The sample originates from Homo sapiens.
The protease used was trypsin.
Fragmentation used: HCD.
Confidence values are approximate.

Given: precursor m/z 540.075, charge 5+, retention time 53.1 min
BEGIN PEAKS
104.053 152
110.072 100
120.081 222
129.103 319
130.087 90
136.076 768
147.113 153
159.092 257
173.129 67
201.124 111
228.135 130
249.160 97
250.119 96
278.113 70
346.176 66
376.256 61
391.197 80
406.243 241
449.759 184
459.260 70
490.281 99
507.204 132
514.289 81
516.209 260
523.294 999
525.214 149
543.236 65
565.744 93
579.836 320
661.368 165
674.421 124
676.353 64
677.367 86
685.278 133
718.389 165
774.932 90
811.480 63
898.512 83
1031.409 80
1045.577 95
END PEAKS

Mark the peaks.
104.053 [imm(M)]; 110.072 [imm(H)]; 120.081 [imm(F)]; 129.103 [y1-H2O+]; 130.087 [y1-NH3+]; 136.076 [imm(Y)]; 147.113 [y1+]; 173.129 [int TV-CO]; 201.124 [int TV]; 228.135 [int LN]; 250.119 [int NY-CO]; 278.113 [int NY]; 376.256 [y3+]; 391.197 [int LNY]; 406.243 [y7++]; 449.759 [y8++]; 514.289 [y9-H2O++]; 516.209 [b9-H2O++]; 523.294 [y9++]; 525.214 [b9++]; 565.744 [b10-H2O++]; 579.836 [y10++]; 661.368 [y11++]; 674.421 [y6+]; 685.278 [b6-H2O+]; 718.389 [y12++]; 774.932 [y13++]; 811.480 [y7+]; 898.512 [y8+]; 1031.409 [b9-H2O+]; 1045.577 [y9+]

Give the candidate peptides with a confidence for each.
1. EENKSDMNTVLNYIFSHAQVTKK: 99%

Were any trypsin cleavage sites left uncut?
Missed after K4 and K22; count 2.

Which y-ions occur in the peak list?
y1, y3, y6, y7, y8, y9, y10, y11, y12 and y13.

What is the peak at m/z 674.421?
m/z 674.421 is labelled y6+, which refers to the last 6 residues (AQVTKK), charge 1+.